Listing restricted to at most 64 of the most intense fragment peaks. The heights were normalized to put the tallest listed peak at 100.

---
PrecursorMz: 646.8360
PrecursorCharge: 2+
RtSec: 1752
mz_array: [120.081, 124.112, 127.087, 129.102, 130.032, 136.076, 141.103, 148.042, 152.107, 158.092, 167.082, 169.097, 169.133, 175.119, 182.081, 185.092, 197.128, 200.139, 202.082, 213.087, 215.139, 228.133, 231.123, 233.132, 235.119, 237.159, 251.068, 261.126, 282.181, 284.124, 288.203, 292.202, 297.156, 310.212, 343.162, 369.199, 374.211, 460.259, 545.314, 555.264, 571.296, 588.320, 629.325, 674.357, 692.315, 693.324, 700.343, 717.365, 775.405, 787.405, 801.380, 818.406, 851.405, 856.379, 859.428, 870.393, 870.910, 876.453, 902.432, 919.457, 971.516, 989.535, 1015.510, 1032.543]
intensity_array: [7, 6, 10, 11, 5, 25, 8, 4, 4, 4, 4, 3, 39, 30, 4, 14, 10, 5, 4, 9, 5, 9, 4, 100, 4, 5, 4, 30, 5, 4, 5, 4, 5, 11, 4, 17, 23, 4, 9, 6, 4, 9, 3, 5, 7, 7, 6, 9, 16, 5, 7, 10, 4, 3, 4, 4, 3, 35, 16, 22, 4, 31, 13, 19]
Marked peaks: {"175.119": "y1", "460.259": "y3", "588.320": "y4", "717.365": "y5", "818.406": "y6", "919.457": "y7", "1032.543": "y8", "261.126": "b2", "374.211": "b3", "158.092": "y1-NH3", "571.296": "y4-NH3", "700.343": "y5-NH3", "801.380": "y6-NH3", "902.432": "y7-NH3", "1015.510": "y8-NH3", "197.128": "b2-CH4SO", "310.212": "b3-CH4SO", "233.132": "a2", "215.139": "int. LT"}
Best hit: M(+15.99)ILTTEQNK(+43.01)R, probability 0.85
Molecular formula: C52H93N17O19S
Calculated monoisotopic mass: 1291.6554 Da
Precursor error: +1.6 ppm
Share of listed intensity explained: 47%
Bond coverage: 7 of 9
Source protein: RNA helicase (PTSG_08233, F2UID7)
Species: Salpingoeca rosetta
Order not fixed by the main ion series: M1-I2, N8-K9

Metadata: The study examines the function and protein binding partners of the bacterial sulfonolipid IOR-1A, an inhibitor of rosette formation in the choanoflagellate Salpingoeca rosetta. Synthetic photoaffinity IOR probes were applied to live cells or lysates of S. rosetta and of the bacteria Algoriphagus machipongonensis and Echinicola pacifica. After UV crosslinking, probe-bound proteins were enriched and identified by chemical proteomics. Cleavage enzyme: trypsin.